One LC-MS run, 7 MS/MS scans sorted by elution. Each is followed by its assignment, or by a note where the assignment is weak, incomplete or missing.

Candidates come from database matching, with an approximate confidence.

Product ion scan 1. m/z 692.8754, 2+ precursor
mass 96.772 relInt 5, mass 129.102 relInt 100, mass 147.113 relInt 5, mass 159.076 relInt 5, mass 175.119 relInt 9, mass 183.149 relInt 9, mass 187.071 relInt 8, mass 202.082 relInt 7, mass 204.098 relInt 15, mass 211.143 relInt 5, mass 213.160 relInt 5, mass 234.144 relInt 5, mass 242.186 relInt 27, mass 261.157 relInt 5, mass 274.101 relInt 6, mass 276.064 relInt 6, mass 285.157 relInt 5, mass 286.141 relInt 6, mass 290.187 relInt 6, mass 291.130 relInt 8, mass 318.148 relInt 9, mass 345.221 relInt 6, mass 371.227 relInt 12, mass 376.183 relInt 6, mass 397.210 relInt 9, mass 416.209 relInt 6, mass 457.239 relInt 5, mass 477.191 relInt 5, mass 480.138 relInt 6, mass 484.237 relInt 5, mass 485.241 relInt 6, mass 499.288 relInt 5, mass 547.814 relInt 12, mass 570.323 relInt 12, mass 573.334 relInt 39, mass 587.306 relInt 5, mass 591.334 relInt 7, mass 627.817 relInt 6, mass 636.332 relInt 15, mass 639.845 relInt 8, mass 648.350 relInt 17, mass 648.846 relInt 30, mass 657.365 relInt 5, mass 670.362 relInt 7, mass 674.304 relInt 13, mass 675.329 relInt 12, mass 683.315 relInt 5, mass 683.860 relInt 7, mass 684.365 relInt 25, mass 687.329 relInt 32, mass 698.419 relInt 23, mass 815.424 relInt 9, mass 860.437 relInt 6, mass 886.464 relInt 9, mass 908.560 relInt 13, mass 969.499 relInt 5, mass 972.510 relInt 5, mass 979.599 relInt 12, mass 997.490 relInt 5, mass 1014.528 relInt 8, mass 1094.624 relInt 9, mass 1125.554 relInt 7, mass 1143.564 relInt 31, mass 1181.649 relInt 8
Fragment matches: y2 +NA 204.098, y3 +S 291.130, y5 +AD 477.191, y7 +PI 687.329, y8 +K 815.424, y9 +A 886.464, y10 +Q 1014.528, y11 +E 1143.564, y12²⁺ +K 636.332, b2 +IK 242.186, b3 +E 371.227, b4 +Q 499.288, b5 +A 570.323, b6 +K 698.419, b8 +PI 908.560, b9 +A 979.599, b10 +D 1094.624, b10²⁺ 547.814, b11 +S 1181.649, b11²⁺ 591.334, b12²⁺ +N 648.350, y2-NH3 187.071, y3-NH3 274.101, y10-NH3 997.490, y11-H2O 1125.554, y12-NH3²⁺ 627.817, b12-NH3²⁺ 639.845, p-NH3²⁺ 684.365, int(PI-CO) 183.149, int(SN) 202.082, int(PI) 211.143, int(PIAD) 397.210, int(KEQA) 457.239, int(PIADS) 484.237
Candidate: IKEQAKPIADSNA
Conf.: near certain, 99%

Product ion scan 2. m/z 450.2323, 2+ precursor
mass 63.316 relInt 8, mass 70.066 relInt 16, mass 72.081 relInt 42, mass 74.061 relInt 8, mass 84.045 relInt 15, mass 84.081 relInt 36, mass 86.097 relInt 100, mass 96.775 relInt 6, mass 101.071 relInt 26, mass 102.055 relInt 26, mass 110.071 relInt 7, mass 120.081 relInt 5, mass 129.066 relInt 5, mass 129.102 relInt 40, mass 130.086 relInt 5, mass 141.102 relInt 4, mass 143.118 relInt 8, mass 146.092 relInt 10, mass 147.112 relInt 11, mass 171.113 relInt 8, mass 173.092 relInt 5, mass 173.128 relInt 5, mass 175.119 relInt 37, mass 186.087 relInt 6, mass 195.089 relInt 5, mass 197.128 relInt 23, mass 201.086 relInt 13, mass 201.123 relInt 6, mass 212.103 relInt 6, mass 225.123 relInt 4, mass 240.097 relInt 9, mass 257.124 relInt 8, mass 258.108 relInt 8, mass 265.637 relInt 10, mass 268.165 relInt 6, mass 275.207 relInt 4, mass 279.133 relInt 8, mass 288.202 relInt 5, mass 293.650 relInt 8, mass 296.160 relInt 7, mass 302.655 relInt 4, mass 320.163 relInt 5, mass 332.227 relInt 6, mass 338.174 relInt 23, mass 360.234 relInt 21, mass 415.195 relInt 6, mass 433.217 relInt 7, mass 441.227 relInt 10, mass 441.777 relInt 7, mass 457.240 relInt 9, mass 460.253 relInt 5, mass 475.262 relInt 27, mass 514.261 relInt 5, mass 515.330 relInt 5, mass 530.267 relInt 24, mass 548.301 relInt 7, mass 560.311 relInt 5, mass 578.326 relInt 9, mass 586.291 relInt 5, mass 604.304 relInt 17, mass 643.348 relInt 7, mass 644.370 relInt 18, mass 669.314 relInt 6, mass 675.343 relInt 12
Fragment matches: y1 +R 175.119, y4 +EPE 530.267, y4²⁺ 265.637, y5 +L 643.348, b1 +[Carbamidomethyl]-A 129.066, b2 +G 186.087, b3 +A 257.124, a1 101.071, p-H2O²⁺ 441.227, Imm-P 70.066, Imm-E-H2O 84.045, Imm-L/I 86.097, Imm-E 102.055
Candidate: [Carbamidomethyl]-AGALEPER
Conf.: long shot, 30%

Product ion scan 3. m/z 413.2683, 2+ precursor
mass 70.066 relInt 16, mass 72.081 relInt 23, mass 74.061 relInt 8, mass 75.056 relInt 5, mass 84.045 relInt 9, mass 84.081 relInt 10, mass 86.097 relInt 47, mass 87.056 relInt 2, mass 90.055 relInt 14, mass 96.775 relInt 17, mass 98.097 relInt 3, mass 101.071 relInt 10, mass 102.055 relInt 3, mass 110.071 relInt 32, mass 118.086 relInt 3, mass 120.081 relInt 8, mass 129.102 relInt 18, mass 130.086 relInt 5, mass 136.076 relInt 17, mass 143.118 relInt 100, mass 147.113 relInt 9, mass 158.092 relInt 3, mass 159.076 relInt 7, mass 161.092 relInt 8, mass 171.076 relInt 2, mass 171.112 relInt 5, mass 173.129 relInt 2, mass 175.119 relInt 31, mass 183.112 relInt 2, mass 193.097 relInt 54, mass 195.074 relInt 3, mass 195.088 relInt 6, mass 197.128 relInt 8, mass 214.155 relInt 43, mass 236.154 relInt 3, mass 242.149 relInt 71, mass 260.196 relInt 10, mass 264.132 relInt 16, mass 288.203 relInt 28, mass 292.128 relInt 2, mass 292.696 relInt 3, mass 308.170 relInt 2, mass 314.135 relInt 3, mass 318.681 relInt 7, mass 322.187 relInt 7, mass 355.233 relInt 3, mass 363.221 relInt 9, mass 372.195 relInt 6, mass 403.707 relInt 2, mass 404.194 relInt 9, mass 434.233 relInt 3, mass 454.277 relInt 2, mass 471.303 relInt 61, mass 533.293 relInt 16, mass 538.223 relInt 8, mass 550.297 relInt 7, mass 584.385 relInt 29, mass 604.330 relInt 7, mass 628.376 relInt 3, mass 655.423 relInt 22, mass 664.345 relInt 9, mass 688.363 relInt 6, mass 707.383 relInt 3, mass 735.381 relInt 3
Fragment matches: y1 +R 175.119, y4 +PAK 471.303, y4²⁺ 236.154, y5 +I 584.385, y5²⁺ 292.696, y6 +A 655.423, b1 +[Carbamidomethyl]-I 171.112, b2 +A 242.149, b3 +I 355.233, y1-NH3 158.092, y4-NH3 454.277, a1 143.118, a2 214.155, Imm-P 70.066, Imm-K-NH3 84.081, Imm-L/I 86.097
Candidate: [Carbamidomethyl]-IAIPAKR
Conf.: likely, 75%

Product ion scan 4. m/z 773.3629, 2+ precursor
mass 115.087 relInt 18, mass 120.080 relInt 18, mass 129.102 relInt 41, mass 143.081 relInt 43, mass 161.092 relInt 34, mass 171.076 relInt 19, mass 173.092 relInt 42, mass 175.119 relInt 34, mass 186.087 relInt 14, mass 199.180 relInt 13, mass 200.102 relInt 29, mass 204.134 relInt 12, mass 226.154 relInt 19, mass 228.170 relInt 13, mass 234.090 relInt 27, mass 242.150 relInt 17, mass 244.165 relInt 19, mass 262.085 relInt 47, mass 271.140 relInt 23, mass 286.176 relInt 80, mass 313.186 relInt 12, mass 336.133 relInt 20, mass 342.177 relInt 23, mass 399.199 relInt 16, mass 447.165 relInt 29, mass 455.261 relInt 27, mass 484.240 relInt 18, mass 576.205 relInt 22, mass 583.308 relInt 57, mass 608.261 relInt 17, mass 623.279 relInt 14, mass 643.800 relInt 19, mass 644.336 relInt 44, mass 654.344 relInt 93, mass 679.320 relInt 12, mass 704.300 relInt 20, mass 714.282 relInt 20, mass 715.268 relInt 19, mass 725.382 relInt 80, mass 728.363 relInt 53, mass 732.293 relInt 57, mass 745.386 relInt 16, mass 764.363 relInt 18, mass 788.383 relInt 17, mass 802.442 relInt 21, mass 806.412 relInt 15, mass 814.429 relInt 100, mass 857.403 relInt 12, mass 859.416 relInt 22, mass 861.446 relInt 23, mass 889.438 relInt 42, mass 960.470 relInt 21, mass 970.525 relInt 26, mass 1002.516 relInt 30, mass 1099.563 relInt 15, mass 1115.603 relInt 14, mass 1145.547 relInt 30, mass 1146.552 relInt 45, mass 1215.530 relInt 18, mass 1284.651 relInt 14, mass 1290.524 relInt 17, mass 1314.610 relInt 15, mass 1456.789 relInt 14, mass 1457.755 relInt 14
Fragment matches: y2 +AA 161.092, y8 814.429, y10 +GV 970.525, y11 +E 1099.563, y13 +GQ 1284.651, b2 +C[Carbamidomethyl]T 262.085, b4 +GQ 447.165, b5 +E 576.205, b7 +GV 732.293, b11 1215.530, b11²⁺ 608.261, b12 +V 1314.610, y2-H2O 143.081, y4-H2O 313.186, y8-NH3²⁺ 399.199, b7-H2O 714.282, b7-NH3 715.268, a2 234.090, a7 704.300, p-H2O²⁺ 764.363, int(VAA) 242.150, int(PKEE) 484.240, int(PKEEV) 583.308, int(PKEEVA) 654.344
Candidate: C[Carbamidomethyl]TGQEGVPKEEVAAA
Conf.: near certain, 99%

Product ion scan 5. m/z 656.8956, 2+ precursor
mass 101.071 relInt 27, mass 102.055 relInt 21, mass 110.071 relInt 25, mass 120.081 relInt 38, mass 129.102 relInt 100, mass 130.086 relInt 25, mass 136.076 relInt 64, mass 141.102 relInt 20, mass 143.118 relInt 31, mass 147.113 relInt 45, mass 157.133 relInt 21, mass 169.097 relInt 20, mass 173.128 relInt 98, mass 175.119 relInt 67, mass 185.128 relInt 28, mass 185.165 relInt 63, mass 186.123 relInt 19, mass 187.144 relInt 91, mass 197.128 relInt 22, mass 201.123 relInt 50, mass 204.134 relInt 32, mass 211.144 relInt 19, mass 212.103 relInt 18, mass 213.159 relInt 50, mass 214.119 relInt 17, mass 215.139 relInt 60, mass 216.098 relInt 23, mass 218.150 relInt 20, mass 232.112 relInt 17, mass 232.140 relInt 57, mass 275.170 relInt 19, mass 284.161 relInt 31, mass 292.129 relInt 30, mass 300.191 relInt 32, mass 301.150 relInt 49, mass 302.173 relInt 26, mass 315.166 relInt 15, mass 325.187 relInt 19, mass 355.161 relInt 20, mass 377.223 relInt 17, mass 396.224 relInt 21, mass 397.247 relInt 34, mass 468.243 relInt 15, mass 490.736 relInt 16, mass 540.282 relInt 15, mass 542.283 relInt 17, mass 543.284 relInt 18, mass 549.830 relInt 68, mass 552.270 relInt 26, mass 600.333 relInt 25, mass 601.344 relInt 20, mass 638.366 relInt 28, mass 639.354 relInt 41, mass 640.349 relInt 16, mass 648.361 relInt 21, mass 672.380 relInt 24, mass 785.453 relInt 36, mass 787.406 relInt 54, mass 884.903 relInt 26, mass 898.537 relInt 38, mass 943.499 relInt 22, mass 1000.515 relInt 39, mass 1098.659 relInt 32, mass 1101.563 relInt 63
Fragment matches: y1 +K 147.113, y2 +A 218.150, y6 600.333, y7 +K[Carbamidomethyl] 785.453, y8 +I 898.537, y10 +SI 1098.659, y10²⁺ 549.830, b2 +TL 215.139, b3 +S 302.173, y1-H2O 129.102, y1-NH3 130.086, y2-NH3 201.123, y3-NH3 300.191, b2-H2O 197.128, b3-H2O 284.161, b4-H2O 397.247, a2 187.144
Candidate: TLSIIK[Carbamidomethyl]PDAVAK
Conf.: likely, 75%

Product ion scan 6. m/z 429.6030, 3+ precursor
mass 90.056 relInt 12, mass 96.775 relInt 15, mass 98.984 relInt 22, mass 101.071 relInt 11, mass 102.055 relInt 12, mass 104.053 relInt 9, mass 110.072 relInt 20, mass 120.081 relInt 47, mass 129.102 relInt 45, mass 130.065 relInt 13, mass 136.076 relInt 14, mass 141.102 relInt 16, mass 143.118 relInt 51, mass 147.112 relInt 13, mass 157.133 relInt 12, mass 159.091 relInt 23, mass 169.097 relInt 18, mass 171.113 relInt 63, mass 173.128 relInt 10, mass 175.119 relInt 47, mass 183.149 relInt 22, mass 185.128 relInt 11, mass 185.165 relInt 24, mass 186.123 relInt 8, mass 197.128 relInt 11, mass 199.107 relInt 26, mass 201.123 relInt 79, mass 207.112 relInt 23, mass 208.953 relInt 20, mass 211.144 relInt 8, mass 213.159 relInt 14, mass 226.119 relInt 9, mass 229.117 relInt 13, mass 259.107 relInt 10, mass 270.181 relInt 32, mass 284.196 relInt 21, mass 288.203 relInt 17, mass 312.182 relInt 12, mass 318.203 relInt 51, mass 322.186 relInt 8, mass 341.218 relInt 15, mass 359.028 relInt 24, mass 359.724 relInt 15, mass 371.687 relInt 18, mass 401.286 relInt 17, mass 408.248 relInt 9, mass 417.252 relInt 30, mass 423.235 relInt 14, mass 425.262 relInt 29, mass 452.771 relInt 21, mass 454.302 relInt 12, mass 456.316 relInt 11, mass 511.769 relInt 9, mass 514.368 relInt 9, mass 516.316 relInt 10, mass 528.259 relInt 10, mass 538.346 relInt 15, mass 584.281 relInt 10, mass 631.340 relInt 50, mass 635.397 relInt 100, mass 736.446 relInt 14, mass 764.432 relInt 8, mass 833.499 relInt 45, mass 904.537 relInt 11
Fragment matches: y1 +R 175.119, y2 +H 312.182, y3 +L 425.262, y4 +I 538.346, y5 +P 635.397, y5²⁺ 318.203, y6 +T 736.446, y7 +P 833.499, y7²⁺ 417.252, y8 +A 904.537, y8²⁺ 452.771, b2 +LG 171.113, b3 +L 284.196, b5 +VA 454.302, y6-H2O²⁺ 359.724, y7-H2O²⁺ 408.248, a2 143.118, int(AP-CO) 141.102, int(AP) 169.097, int(PI-CO) 183.149, int(LV-CO) 185.165, int(PT) 199.107, int(PI) 211.144, int(LV) 213.159, int(GLV) 270.181, int(GLVA) 341.218, Imm-H 110.072
Candidate: LGLVAPTPILHR
Conf.: near certain, 99%

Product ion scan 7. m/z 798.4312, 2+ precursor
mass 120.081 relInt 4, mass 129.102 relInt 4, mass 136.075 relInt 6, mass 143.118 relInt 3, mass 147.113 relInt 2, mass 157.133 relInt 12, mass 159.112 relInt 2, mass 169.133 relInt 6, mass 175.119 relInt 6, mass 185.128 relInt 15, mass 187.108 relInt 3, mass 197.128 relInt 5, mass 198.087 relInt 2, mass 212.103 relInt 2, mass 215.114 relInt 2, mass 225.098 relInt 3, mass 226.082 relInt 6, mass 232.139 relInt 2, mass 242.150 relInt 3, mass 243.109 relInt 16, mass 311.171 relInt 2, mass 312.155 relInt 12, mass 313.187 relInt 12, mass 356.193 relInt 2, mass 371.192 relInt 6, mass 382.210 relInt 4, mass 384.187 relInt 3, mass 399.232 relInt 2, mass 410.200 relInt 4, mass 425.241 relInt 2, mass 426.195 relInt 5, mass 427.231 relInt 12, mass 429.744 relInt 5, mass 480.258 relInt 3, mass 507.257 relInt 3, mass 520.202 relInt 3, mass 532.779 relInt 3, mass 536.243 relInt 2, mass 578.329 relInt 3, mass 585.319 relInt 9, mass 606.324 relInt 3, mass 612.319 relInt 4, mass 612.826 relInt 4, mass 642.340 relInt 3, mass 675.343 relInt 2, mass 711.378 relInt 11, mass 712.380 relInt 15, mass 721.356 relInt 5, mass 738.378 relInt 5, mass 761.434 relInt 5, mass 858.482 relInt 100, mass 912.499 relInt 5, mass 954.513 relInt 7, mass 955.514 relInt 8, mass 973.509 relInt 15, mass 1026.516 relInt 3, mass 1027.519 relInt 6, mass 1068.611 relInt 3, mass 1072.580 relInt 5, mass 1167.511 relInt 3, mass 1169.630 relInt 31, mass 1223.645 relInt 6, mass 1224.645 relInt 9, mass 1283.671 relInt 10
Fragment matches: y1 +R 175.119, y4 +YAA 480.258, y7 +PAL 761.434, y8 +P 858.482, y8²⁺ 429.744, y9 +D 973.509, y10 +V 1072.580, y11 +P 1169.630, y11²⁺ 585.319, y12 +N 1283.671, y12²⁺ 642.340, b2 +AL 185.128, b3 +Q 313.187, b4 +N 427.231, b7 +PVD 738.378, b4-NH3 410.200, b5-NH3 507.257, b6-NH3 606.324, b7-NH3 721.356, a2 157.133, a4 399.232, int(PV-CO) 169.133, int(PV) 197.128, int(NP) 212.103, int(QN-CO) 215.114, int(LQ) 242.150, int(QN) 243.109, int(NPV) 311.171, int(PVD) 312.155, int(LQN) 356.193, int(NPVD) 426.195, Imm-Y 136.075
Candidate: ALQNPVDPPALYAAR
Conf.: near certain, 99%

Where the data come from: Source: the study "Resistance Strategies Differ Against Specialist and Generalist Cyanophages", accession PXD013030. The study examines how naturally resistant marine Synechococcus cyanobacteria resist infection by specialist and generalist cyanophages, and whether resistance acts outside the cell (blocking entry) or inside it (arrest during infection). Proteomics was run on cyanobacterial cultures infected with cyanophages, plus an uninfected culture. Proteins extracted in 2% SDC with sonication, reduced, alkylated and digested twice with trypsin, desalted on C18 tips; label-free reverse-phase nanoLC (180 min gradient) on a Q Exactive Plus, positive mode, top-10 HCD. The sample: organism: Synechococcus; treatment: cyanophage infection. The protease used was trypsin. Method used for fragmentation: HCD.